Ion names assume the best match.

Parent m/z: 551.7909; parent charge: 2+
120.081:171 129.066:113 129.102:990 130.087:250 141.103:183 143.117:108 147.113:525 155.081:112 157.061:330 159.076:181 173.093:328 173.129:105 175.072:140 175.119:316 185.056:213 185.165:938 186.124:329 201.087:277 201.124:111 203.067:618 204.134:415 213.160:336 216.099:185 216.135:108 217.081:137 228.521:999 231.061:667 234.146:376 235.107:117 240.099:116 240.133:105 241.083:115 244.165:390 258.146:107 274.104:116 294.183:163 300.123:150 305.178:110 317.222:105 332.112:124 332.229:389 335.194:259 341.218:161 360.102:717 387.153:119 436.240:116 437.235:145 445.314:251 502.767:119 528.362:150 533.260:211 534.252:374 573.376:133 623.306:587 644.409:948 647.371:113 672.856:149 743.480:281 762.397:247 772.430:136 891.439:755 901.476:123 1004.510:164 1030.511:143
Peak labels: 129.102 is y1-H2O | 130.087 is y1-NH3 | 147.113 is y1 | 203.067 is a2 | 231.061 is b2 | 332.112 is a3 | 332.229 is y2 | 360.102 is b3 | 445.314 is y3 | 573.376 is y4 | 644.409 is y5 | 743.480 is y6
ID: DDEVAQLK[Carbamidomethyl]K
ID confidence: fair
Precursor neutral mass: 1101.567 Da

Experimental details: Sample source (organism): Homo sapiens. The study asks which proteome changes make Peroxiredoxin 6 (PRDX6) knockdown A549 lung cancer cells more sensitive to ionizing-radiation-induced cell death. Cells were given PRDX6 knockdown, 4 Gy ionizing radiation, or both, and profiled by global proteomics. Sample conditions: strain: A549; material: cells. Protease for the digest: trypsin. Tandem mass spectra were obtained on Orbitrap Exploris 480 by means of HCD fragmentation.